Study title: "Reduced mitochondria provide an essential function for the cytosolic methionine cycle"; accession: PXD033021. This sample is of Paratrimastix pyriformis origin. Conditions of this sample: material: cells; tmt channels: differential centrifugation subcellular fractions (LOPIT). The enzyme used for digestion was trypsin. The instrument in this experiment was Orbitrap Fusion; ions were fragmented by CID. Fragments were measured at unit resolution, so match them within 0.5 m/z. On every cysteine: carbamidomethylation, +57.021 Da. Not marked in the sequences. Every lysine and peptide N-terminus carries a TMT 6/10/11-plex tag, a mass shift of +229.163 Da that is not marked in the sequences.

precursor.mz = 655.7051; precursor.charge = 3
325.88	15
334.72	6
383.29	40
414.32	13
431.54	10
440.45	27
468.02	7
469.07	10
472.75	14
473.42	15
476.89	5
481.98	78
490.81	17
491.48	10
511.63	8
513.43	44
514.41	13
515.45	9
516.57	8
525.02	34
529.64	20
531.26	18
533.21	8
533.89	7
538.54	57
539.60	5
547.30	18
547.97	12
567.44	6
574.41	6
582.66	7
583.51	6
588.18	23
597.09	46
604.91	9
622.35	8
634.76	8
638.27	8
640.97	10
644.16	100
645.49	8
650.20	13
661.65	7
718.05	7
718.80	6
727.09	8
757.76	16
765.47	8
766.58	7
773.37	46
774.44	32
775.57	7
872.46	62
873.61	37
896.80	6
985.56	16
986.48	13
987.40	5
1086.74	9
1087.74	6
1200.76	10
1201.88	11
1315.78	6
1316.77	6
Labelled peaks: 531.26 y4 | 644.16 y5 +L | 773.37 y6 +E | 872.46 y7 +V | 985.56 y8 +L | 1200.76 y10 +NT | 1315.78 y11 +N(deam) | 727.09 y12^2+ +H | 414.32 b2 +AL | 513.43 b3 +V | 325.88 b4^2+ +H | 765.47 b5 +N(deam) | 383.29 b5^2+ | 440.45 b6^2+ +N | 490.81 b7^2+ +T | 547.30 b8^2+ +L | 597.09 b9^2+ +V | 481.98 b7-H2O^2+ | 538.54 b8-H2O^2+ | 622.35 a4 | 514.41 b3 isotope | 873.61 y7 isotope | 1316.77 y11 isotope
Call: ALVHN(deam)NTLVELNLER
Confidence in the match: secure
Calculated monoisotopic mass: 1964.0894 Da
Precursor mass error: +2.1 ppm
Source protein: Ubiquitinconjugating enzyme subfamily protein (PAPYR_6789, A0ABQ8UK41)
Residues: 995-1009
Organism: Paratrimastix pyriformis
Precursor neutral mass: 1964.093 Da